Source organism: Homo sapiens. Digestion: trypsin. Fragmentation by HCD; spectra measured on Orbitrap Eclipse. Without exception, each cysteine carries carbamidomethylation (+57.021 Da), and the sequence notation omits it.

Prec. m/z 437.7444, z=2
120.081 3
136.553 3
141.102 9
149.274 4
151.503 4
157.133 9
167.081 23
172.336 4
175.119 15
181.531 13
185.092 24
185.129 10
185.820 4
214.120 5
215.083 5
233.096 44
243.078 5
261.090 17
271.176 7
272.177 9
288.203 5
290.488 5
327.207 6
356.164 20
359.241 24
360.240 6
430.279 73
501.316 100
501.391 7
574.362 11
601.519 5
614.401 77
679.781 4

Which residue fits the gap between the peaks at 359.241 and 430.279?
The observed gap, 71.038, agrees with the residue mass of alanine (A), 71.037.

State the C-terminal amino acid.
Arginine, symbol R.

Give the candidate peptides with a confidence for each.
EMLAAALR
How sure: 99%
Other contenders: none close

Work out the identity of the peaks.
501.316 y5+ | 614.401 y6+ | 430.279 y4+ | 233.096 a2+ | 359.241 y3+ | 356.164 b3-H2O+ | 261.090 b2+ | 175.119 y1+ | 185.129 internal-LA | 157.133 internal-LA-CO | 271.176 y2-NH3+ | 288.203 y2+ | 243.078 b2-H2O+ | 214.120 internal-AAA

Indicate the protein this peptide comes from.
Transcription elongation factor A protein 1 (TCEA1, P23193), residues 146 to 153.